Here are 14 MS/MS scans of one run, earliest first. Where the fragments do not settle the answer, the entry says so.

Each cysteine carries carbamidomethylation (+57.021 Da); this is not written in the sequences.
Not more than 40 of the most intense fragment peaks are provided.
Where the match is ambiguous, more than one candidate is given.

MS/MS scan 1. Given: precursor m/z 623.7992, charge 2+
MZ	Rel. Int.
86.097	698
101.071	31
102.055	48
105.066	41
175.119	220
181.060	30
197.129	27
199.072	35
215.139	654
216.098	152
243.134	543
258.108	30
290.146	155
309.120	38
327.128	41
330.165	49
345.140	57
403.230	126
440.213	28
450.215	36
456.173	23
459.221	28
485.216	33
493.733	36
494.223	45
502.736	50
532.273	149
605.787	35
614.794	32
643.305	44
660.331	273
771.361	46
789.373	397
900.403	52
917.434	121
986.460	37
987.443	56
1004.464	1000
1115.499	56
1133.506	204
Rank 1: DTIQEALDADR
Posterior probability: 0.90
Runners-up: none
Precursor error: +0.1 ppm
Explained intensity: 40%
Cleavages seen: 5 of 10
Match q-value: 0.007
Order not shown by the fragments: D1-I3, A6-A9
Marked peaks:
- y1, 175.119
- y2, 290.146
- y6, 660.331
- y7, 789.373
- y8, 917.434
- y8²⁺, 459.221
- b3, 330.165
- y6-NH3, 643.305
- y7-H2O, 771.361
- y8-NH3, 900.403
- y8-H2O²⁺, 450.215
- b2-H2O, 199.072
- b4-H2O, 440.213
- precursor-H2O²⁺, 614.794
- imm. L/I, 86.097
- imm. Q, 101.071
- imm. E, 102.055

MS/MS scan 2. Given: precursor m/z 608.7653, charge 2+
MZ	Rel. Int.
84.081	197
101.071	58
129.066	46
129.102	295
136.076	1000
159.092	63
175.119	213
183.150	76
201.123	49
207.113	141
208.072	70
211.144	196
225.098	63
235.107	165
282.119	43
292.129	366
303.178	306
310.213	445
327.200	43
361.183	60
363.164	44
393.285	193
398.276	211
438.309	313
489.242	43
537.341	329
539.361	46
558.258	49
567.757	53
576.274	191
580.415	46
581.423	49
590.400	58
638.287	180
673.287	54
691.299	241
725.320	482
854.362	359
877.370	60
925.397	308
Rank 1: not identified

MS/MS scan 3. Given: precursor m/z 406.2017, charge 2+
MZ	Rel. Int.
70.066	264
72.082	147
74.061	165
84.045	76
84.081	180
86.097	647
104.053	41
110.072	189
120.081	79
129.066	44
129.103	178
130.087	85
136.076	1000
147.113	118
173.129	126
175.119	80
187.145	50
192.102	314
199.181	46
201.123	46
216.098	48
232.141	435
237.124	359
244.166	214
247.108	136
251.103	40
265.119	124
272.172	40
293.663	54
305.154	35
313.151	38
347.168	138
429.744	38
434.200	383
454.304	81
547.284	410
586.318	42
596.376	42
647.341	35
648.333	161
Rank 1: unidentified

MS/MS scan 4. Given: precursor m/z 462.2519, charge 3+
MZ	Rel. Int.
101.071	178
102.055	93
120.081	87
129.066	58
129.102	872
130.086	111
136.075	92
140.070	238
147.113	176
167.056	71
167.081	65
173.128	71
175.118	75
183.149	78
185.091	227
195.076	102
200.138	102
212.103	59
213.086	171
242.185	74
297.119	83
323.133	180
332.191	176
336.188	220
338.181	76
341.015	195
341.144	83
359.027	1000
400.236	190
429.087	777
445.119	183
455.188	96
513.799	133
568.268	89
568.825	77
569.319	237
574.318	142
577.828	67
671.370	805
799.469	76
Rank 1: not identified

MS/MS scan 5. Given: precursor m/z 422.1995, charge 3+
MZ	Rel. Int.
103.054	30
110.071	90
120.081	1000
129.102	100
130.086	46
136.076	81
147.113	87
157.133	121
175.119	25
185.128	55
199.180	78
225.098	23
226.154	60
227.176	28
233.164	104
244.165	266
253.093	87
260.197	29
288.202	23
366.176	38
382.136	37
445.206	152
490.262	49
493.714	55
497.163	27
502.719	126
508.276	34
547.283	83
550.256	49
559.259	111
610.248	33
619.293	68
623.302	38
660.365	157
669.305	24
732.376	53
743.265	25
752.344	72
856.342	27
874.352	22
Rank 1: unidentified

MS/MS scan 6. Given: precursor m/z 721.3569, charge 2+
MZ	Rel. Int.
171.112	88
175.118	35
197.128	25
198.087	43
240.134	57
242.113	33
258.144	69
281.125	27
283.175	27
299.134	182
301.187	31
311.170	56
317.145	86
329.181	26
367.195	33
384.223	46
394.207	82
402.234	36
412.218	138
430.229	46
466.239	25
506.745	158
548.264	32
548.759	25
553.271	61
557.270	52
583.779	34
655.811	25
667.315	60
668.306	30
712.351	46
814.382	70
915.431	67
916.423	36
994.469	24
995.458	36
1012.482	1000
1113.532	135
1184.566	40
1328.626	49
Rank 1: AVSATSKDFVM[+15.9949]NR
Posterior probability: 0.85
Runners-up: none
Precursor error: -2.7 ppm
Explained intensity: 68%
Cleavages seen: 5 of 12
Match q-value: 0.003
Order not shown by the fragments: A1-V2, S6-N12
Marked peaks:
- y1, 175.118
- y8, 1012.482
- y8²⁺, 506.745
- y9, 1113.532
- y9²⁺, 557.270
- y10, 1184.566
- b2, 171.112
- b3, 258.144
- b4, 329.181
- b5, 430.229
- y8-H2O, 994.469
- y8-NH3, 995.458
- y9-H2O²⁺, 548.264
- y9-NH3²⁺, 548.759
- y10-H2O²⁺, 583.779
- b3-H2O, 240.134
- b4-H2O, 311.170
- b5-H2O, 412.218
- a4, 301.187
- a5, 402.234
- precursor-H2O²⁺, 712.351

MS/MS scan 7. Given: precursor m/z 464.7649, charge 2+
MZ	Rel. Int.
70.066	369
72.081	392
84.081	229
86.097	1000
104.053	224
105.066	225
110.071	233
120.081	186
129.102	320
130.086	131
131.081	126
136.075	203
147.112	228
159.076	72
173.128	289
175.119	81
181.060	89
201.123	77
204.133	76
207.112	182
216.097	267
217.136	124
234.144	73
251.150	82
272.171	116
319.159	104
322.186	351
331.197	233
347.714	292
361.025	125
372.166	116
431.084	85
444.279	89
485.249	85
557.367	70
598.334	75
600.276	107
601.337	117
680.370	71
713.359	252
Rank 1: SFHIISPK
Posterior probability: 0.80
Runners-up: none
Marked peaks:
- y1, 147.112
- y3, 331.197
- y4, 444.279
- y5, 557.367
- y6²⁺, 347.714
- b3, 372.166
- b4, 485.249
- b5, 598.334
- y1-H2O, 129.102
- y1-NH3, 130.086
- a2, 207.112
- int IS-CO, 173.128
- int IS, 201.123
- int HI, 251.150
- imm. P, 70.066
- imm. K-NH3, 84.081
- imm. L/I, 86.097
- imm. H, 110.071
- imm. F, 120.081

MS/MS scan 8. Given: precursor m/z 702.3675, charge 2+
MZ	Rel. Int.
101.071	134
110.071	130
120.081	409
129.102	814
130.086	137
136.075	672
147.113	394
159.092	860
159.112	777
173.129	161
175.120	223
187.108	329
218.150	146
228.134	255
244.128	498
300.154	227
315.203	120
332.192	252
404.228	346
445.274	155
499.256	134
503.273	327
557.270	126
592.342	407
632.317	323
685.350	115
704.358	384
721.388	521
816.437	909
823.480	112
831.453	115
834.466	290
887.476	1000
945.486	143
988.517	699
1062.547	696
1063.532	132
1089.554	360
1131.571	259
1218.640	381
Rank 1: no reliable match

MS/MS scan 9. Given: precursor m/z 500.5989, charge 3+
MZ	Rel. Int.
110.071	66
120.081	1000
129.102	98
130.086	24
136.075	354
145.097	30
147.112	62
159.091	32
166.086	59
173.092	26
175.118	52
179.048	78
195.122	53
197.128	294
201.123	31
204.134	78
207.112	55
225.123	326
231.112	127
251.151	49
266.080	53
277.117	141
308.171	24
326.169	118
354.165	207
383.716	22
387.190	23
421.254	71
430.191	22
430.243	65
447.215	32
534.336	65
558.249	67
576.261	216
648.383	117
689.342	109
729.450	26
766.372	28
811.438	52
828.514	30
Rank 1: LHGLLNYLEQDGK
Posterior probability: 0.99
Runners-up: none
Precursor error: -2.1 ppm
Explained intensity: 34%
Cleavages seen: 10 of 12
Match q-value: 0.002
Order not shown by the fragments: L1-H2, Q10-D11
Marked peaks:
- y1, 147.112
- y2, 204.134
- y4, 447.215
- y5, 576.261
- y6, 689.342
- b2, 251.151
- b3, 308.171
- b4, 421.254
- b5, 534.336
- b6, 648.383
- b7, 811.438
- y1-H2O, 129.102
- y1-NH3, 130.086
- y4-NH3, 430.191
- y5-H2O, 558.249
- imm. H, 110.071
- imm. Y, 136.075

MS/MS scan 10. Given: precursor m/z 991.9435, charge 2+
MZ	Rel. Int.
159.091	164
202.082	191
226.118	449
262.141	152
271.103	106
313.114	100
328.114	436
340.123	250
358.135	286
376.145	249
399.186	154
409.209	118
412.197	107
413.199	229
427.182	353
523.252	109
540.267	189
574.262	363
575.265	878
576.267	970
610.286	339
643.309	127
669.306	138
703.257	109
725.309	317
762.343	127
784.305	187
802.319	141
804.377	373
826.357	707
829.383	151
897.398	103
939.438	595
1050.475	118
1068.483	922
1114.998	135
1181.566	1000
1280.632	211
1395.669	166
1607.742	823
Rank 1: unknown

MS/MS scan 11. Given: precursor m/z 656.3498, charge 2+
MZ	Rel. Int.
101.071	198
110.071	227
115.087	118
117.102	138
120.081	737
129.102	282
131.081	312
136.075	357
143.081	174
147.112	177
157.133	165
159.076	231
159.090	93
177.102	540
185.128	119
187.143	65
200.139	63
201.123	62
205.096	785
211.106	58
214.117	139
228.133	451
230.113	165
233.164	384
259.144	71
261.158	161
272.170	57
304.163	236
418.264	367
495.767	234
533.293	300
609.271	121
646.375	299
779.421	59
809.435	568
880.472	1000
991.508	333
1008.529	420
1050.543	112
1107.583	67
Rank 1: not identified

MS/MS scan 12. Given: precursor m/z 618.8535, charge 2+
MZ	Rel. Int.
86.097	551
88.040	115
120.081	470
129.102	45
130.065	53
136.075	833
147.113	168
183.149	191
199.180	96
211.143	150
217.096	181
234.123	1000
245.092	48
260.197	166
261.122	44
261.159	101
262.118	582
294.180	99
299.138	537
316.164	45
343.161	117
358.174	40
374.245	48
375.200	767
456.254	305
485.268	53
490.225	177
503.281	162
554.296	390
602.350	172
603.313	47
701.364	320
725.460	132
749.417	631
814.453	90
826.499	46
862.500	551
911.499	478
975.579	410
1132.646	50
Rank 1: NFLIFVQDIK
Posterior probability: 0.99
Runners-up: none
Precursor error: +0.8 ppm
Explained intensity: 61%
Cleavages seen: 7 of 9
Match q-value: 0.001
Order not shown by the fragments: N1-F2, Q7-D8
Marked peaks:
- y1, 147.113
- y2, 260.197
- y4, 503.281
- y5, 602.350
- y6, 749.417
- y7, 862.500
- y8, 975.579
- b2, 262.118
- b3, 375.200
- y1-H2O, 129.102
- y4-H2O, 485.268
- b2-NH3, 245.092
- b3-NH3, 358.174
- a2, 234.123
- int FL, 261.159
- int VQD, 343.161
- int FLI, 374.245
- int FVQD, 490.225
- imm. L/I, 86.097
- imm. D, 88.040
- imm. F, 120.081

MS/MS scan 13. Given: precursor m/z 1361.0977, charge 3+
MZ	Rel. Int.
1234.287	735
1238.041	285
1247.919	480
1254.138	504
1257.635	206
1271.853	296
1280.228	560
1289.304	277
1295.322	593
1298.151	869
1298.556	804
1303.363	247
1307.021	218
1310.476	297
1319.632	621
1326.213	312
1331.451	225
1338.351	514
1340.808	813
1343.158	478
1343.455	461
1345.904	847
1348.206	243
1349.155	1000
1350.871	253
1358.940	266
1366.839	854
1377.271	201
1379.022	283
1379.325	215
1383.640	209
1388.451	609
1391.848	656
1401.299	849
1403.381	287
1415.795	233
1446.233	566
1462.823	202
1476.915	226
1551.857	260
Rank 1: unidentified

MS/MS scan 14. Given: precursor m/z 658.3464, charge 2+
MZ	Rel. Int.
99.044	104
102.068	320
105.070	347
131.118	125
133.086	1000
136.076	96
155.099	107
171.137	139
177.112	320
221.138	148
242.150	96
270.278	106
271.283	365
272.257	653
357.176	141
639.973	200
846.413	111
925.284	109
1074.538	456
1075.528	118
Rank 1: unidentified

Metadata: Comparative proteomics of salivary glands from two phytophagous stink bugs, the invasive brown marmorated stink bug and the native southern green stink bug, to characterise salivary proteins potentially involved in plant-insect interactions. Salivary glands were dissected from mature females of each species and analysed by LC-MS/MS. Sample details: material: salivary glands (mature females); extract: soluble protein, trypsin digest. Proteins were subjected to digestion with trypsin. Data were collected on Q Exactive Plus.